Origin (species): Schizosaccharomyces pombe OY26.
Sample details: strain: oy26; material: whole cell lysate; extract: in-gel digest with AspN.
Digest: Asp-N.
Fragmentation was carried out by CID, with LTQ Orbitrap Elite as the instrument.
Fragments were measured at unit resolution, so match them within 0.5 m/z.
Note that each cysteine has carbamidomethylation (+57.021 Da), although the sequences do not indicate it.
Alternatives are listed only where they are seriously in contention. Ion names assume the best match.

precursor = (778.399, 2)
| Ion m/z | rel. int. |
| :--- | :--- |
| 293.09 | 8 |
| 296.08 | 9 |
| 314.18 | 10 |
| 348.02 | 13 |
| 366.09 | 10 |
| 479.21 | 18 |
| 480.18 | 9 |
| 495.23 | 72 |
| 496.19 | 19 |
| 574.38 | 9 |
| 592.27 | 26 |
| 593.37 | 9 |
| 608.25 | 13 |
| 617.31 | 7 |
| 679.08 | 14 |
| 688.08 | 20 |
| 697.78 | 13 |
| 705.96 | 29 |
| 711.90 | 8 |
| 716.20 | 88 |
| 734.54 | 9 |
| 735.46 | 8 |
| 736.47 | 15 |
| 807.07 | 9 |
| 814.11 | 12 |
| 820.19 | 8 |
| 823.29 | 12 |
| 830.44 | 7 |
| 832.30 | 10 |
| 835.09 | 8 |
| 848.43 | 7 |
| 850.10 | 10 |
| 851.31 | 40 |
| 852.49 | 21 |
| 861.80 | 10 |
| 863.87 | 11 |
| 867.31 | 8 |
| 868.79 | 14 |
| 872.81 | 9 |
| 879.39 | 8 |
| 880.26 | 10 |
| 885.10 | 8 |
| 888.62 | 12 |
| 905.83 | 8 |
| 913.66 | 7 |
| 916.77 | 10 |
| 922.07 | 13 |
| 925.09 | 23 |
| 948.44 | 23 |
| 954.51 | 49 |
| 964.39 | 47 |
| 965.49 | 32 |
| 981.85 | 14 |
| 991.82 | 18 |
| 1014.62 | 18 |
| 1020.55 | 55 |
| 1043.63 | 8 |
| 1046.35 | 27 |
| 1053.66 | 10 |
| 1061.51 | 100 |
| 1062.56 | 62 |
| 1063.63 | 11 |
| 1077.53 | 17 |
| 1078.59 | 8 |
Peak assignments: 293.09 is y2-H2O; 348.02 is b3-H2O; 366.09 is b3; 479.21 is b4; 495.23 is y4; 496.19 is y4 iso1; 592.27 is b5; 593.37 is b5 iso1; 608.25 is y5; 711.90 is y12-H2O++; 736.47 is y6; 851.31 is y7; 852.49 is y7 iso1; 948.44 is b8; 964.39 is y8; 965.49 is y8 iso1; 1043.63 is b9-H2O; 1061.51 is b9; 1062.56 is b9 iso1; 1077.53 is y9; 1078.59 is y9 iso1
Assignment: DSYLIIDKLPSEY
Conf.: very strong
Elemental formula: C72H110N14O24
Monoisotopic mass: 1554.7817 Da
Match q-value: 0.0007
Organism: Schizosaccharomyces pombe
Measured neutral mass: 1554.783 Da
Stretches of unproven order: D1-Y3, P10-Y13